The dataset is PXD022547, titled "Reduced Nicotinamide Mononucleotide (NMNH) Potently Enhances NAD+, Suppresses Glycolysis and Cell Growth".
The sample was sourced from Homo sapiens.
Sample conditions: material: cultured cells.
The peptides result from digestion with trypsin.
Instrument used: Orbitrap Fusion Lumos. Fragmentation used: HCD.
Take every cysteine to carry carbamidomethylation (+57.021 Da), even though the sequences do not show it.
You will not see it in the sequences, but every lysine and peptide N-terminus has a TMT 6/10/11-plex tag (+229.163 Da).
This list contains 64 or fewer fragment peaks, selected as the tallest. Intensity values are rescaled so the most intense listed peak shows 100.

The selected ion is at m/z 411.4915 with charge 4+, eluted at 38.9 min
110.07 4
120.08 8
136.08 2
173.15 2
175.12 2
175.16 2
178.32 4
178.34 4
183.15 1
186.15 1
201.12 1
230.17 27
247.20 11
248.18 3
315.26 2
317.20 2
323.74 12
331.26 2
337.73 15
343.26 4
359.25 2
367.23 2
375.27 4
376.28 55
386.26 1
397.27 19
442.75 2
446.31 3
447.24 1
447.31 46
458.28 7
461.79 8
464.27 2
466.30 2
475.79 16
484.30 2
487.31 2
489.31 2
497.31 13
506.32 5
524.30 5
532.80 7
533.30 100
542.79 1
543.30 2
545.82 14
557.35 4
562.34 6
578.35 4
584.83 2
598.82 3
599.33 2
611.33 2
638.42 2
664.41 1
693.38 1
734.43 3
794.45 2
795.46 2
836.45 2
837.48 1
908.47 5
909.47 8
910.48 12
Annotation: 376.28 [y1 +K] | 447.31 [y2 +A] | 578.35 [y3 +M] | 693.38 [y4 +D] | 317.20 [b1 +S] | 337.73 [b2²⁺ +K] | 475.79 [b4²⁺ +FE] | 533.30 [b5²⁺ +D] | 598.82 [b6²⁺ +M] | 359.25 [y1-NH3] | 524.30 [b5-H2O²⁺] | 120.08 [Imm-F] | 230.17 [whole tag]
Rank 1: SKFEDMAK [98%]
PTMs: only the fixed ones
Calculated mass: 1641.9369 Da
Species: Homo sapiens
Neutral mass: 1641.937 Da
Residues the ladder does not order: F3-E4